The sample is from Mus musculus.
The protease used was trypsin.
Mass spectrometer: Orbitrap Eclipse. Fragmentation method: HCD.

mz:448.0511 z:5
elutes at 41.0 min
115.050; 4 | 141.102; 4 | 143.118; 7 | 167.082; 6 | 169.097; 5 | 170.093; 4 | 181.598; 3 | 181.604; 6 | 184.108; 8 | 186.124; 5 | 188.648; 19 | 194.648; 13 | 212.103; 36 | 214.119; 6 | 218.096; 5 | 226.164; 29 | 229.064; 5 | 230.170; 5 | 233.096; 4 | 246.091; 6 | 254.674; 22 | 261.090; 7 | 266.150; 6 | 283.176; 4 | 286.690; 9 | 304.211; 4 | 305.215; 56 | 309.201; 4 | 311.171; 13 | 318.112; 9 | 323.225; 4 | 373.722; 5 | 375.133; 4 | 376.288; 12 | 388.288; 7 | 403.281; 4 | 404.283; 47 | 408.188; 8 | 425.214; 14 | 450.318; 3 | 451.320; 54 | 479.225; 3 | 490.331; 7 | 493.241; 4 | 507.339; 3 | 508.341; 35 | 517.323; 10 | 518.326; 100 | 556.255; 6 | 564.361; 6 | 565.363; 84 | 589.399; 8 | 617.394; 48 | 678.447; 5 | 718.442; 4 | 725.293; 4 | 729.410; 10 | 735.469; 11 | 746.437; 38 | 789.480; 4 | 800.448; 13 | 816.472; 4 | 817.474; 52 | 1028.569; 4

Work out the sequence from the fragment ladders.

The precursor at m/z 448.0511, charge 5+, has a neutral mass of 2235.219 Da.

y ions, from the C-terminus, starting at water plus a proton (19.018):
y1 451.320: +432.302 = K(+304.21)
y2 508.341: +57.021 = G
y3 565.363: +57.022 = G
y4 678.447: +113.084 = L/I
y5 735.469: +57.022 = G
Subtracting the last y ion from MH+: 1500.76 = unidentified residues

We read the b series from the N-terminus, starting from a proton (1.007):
b1 404.283: +403.276 = V with the terminal +304.21
b2 518.326: +114.043 = N
b3 617.394: +99.068 = V
b4 746.437: +129.043 = E
b5 817.474: +71.037 = A
b7 1028.569: +211.095 = a gap that may be N + P (this step gives no order)

Given the precursor mass, the b ion at 1028.569 and the y ion at 735.469 break bonds that are 473.20 apart: unidentified residues

Reading, N- to C-terminus: (tmtpro)-VNVEA<211.095><473.20>GLGGK(tmtpro) (unresolved stretches are given as masses). Leu and Ile weigh the same, so both are written L.

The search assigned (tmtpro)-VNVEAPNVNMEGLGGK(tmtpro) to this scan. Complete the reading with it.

211.095: PN, 211.096 by calculation
473.20: VNME, 473.194 by calculation
Total: 2235.218 Da calculated, 2235.219 Da from the precursor.

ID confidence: 0.99
Ions assigned: int(GG) at 115.050; int(AP-CO) at 141.102; int(AP) at 169.097; int(PN-CO) at 184.108; int(NV-CO) at 186.124; int(PN) at 212.103; int(NV) at 214.119; int(NM-CO) at 218.096; y(1)++ at 226.164; int(ME-CO) at 233.096; int(NM) at 246.091; y(2)++ at 254.674; int(ME) at 261.090; tag ion at 305.215; int(PNV) at 311.171; int(MEG) at 318.112; int(NME) at 375.133; a(1) at 376.288; b(1) at 404.283; int(PNVN) at 425.214; y(1) at 451.320; a(2) at 490.331; y(2) at 508.341; b(2) at 518.326; int(PNVNM) at 556.255; y(3) at 565.363; a(3) at 589.399; b(3) at 617.394; y(4) at 678.447; y(5)-NH3 at 718.442; b(4)-NH3 at 729.410; y(5) at 735.469; b(4) at 746.437; a(5) at 789.480; b(5)-NH3 at 800.448; b(5) at 817.474; b(7) at 1028.569